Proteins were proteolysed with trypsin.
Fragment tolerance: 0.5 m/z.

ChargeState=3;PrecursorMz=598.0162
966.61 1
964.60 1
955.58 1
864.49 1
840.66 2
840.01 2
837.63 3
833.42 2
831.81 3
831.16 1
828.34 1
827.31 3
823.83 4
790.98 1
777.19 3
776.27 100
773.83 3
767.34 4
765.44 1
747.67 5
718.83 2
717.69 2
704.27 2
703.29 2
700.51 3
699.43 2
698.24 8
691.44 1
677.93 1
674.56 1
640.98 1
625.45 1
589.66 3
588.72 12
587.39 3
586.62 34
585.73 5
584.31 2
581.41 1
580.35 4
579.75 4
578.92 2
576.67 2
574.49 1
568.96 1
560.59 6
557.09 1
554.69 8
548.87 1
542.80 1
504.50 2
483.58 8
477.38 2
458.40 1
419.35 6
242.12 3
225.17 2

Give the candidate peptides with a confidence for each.
1. LQGVNISDKHIEVIVK | 0.99

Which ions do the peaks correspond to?
m/z 700.51: y6
m/z 837.63: y7
m/z 419.35: y7++
m/z 483.58: y8++
m/z 584.31: y10++
m/z 747.67: y13++
m/z 776.27: y14++
m/z 840.01: y15++
m/z 242.12: b2
m/z 827.31: b8
m/z 554.69: y15-H2O+++ or y15-NH3+++
m/z 828.34: b8 M+1